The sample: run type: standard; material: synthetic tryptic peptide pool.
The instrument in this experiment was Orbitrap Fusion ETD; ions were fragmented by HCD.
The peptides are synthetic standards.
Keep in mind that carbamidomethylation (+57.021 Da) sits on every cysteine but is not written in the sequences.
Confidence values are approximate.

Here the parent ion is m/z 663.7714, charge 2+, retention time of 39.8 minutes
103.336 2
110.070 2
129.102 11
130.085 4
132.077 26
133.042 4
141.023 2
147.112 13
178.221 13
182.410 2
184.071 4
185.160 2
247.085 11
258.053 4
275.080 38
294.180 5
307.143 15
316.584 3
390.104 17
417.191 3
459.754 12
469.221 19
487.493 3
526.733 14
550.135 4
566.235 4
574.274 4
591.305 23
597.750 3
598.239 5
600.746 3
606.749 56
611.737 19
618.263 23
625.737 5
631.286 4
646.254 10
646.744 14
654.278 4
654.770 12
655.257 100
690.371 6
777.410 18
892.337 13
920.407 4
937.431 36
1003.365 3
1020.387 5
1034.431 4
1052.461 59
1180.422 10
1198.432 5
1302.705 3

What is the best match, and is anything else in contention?
NCDCSVRQCK
P(correct): 99%

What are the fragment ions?
147.112: y1
307.143: y2
591.305: y4
690.371: y5
777.410: y6
937.431: y7
469.221: y7++
1052.461: y8
526.733: y8++
606.749: y9++
275.080: b2
390.104: b3
550.135: b4
892.337: b7
1020.387: b8
1180.422: b9
129.102: y1-H2O
130.085: y1-NH3
417.191: y3-H2O
574.274: y4-NH3
920.407: y7-NH3
1034.431: y8-H2O
597.750: y9-H2O++
598.239: y9-NH3++
258.053: b2-NH3
1003.365: b8-NH3
247.085: a2
654.770: parent-H2O++
655.257: parent-NH3++
133.042: imm(C(cam))

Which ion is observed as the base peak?
The m/z 655.257 peak is parent-NH3++, meaning the whole peptide after loss of ammonia.

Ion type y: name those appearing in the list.
y1, y2, y4, y5, y6, y7, y8 and y9.

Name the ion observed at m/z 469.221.
The ion y7++ accounts for m/z 469.221: the last 7 residues (CSVRQCK), charge 2+.

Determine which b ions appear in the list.
b2, b3, b4, b7, b8 and b9.